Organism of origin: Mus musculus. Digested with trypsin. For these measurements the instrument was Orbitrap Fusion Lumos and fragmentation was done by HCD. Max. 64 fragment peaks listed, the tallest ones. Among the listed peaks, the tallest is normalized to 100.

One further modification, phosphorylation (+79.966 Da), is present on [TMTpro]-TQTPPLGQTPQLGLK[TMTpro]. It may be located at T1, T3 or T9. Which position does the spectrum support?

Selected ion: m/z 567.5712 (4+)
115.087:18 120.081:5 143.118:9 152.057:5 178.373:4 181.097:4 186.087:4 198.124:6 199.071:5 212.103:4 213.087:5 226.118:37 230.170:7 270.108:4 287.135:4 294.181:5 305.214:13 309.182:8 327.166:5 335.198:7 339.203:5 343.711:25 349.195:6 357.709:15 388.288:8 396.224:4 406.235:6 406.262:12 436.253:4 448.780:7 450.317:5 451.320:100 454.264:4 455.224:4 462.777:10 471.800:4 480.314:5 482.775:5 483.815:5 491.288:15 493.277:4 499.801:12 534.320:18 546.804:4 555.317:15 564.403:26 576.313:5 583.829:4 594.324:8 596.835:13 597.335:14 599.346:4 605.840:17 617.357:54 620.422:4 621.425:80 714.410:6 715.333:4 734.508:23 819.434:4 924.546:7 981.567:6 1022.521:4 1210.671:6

The evidence from b1 at 406.262 and b2 at 534.320 fits T3 and not T1. Ion(s) b3 at 715.333 and b6 at 1022.521: match for T3, no match for T9. The modification is assigned to T3: [TMTpro]-TQT[Phospho]PPLGQTPQLGLK[TMTpro].

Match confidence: high, 99%
Peak annotations: 186.09 (internal-GQ), 198.12 (internal-PQ-CO), 226.12 (internal-PQ), 287.14 (internal-GQT), 305.21 (cleaved tag), 327.17 (internal-QTP), 339.20 (internal-PQL), 396.22 (internal-PLGQ), 406.26 (b1), 451.32 (y1), 455.22 (internal-QTPQ), 471.80 (y6-NH3++), 480.31 (y6++), 493.28 (internal-PPLGQ), 534.32 (b2), 564.40 (y2), 594.32 (internal-PPLGQT), 617.36 (b3-H3PO4), 621.43 (y3), 714.41 (b4-H3PO4), 715.33 (b3), 734.51 (y4), 924.55 (b6-H3PO4), 981.57 (b7-H3PO4), 1022.52 (b6), 1210.67 (b9-H3PO4)